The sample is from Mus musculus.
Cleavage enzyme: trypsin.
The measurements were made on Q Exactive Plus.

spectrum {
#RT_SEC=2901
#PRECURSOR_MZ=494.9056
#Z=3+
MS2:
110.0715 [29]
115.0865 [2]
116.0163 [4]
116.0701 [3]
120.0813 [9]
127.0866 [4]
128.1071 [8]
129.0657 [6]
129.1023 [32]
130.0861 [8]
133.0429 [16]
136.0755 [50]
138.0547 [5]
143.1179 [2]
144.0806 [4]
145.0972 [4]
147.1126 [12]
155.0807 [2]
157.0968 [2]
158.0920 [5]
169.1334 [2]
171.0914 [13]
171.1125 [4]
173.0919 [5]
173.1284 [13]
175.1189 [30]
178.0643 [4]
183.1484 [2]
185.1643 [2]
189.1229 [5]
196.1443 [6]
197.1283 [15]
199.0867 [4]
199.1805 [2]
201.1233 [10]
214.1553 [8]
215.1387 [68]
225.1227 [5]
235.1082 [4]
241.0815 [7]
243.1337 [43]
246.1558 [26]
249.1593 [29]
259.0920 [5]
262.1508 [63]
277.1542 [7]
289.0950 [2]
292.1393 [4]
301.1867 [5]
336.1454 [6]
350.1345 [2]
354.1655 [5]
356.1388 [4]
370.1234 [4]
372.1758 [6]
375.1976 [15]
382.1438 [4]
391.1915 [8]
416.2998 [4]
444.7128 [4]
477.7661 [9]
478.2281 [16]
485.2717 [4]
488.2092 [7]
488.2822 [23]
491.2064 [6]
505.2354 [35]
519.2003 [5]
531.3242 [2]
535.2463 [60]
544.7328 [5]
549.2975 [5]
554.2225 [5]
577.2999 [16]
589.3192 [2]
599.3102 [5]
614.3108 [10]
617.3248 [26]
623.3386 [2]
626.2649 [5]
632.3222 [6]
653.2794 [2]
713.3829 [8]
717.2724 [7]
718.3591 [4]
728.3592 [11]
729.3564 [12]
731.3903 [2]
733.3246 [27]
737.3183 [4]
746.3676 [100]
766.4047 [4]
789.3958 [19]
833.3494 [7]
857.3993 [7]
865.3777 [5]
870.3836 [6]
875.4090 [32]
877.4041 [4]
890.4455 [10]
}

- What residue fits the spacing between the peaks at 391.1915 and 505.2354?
  The spacing comes out at 114.0439. That corresponds to asparagine (N), residue mass 114.0429.

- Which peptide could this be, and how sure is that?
  * KYDAVC(+57.02)QINSER	0.98

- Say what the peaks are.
  - imm. C(cam), 133.0429
- imm. Y, 136.0755
- y1-NH3, 158.0920
- y1, 175.1189
- internal YDA, 350.1345
- y3, 391.1915
- b4, 478.2281
- y4-NH3, 488.2092
- y4, 505.2354
- a5, 549.2975
- b5, 577.2999
- y6-H2O, 728.3592
- y6-NH3, 729.3564
- b6, 737.3183
- y6, 746.3676
- b7, 865.3777